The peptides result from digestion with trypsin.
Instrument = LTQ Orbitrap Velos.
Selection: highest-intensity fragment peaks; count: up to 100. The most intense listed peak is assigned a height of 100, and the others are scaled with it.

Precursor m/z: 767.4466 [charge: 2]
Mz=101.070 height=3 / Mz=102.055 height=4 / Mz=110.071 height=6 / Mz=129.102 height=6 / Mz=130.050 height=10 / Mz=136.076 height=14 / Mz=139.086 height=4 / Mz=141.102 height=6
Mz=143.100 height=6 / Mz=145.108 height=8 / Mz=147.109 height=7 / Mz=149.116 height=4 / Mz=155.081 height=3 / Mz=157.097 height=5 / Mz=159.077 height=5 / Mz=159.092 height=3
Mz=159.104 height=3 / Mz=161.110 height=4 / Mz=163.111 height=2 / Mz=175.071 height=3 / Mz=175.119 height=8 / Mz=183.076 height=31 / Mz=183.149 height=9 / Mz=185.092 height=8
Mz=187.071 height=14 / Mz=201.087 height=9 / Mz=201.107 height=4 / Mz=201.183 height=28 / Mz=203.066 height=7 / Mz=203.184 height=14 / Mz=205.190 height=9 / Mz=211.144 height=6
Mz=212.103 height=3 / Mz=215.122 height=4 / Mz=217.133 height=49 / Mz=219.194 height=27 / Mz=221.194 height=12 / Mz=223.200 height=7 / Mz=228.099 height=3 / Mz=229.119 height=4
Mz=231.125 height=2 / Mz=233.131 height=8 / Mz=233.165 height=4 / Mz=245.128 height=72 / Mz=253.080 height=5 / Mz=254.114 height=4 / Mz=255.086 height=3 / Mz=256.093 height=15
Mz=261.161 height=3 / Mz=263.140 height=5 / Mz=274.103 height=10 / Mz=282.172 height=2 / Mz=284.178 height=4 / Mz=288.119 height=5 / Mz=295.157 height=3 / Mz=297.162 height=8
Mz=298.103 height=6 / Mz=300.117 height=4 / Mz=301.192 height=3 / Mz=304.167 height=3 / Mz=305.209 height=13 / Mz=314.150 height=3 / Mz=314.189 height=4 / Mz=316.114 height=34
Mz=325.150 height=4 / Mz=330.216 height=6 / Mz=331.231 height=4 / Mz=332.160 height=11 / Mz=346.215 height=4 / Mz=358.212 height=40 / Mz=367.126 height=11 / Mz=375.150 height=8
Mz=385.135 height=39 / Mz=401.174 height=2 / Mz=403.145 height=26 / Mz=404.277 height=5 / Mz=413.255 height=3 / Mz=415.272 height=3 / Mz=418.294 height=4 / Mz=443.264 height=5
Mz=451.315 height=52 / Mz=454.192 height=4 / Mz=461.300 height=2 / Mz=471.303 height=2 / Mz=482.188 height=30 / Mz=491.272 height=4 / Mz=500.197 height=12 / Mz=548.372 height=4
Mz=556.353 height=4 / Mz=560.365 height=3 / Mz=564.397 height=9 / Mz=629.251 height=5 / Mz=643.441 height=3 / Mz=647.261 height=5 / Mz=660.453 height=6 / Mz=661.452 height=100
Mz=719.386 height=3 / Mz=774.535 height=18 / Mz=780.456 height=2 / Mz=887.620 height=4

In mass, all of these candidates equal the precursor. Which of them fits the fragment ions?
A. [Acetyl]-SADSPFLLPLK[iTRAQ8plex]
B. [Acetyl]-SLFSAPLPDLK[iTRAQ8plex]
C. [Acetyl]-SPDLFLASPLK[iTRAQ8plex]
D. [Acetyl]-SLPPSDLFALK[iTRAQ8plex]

Best fit: A
b and y ions matched: 11 for A, 3 for B, 4 for C and 3 for D.

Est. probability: 99%
Identified fragments: {"102.055": "a1", "130.050": "b1", "183.076": "b2-H2O", "201.087": "b2", "256.093": "int ADS-H2O", "274.103": "int ADS", "288.119": "a3", "298.103": "b3-H2O", "300.117": "int DSP", "305.209": "tag ion", "314.150": "int SPF-H2O", "316.114": "b3", "332.160": "int SPF", "358.212": "int PFL", "375.150": "a4", "385.135": "b4-H2O", "403.145": "b4", "451.315": "y1", "482.188": "b5-H2O", "500.197": "b5", "564.397": "y2", "629.251": "b6-H2O", "643.441": "y3-H2O", "647.261": "b6", "661.452": "y3", "774.535": "y4", "887.620": "y5"}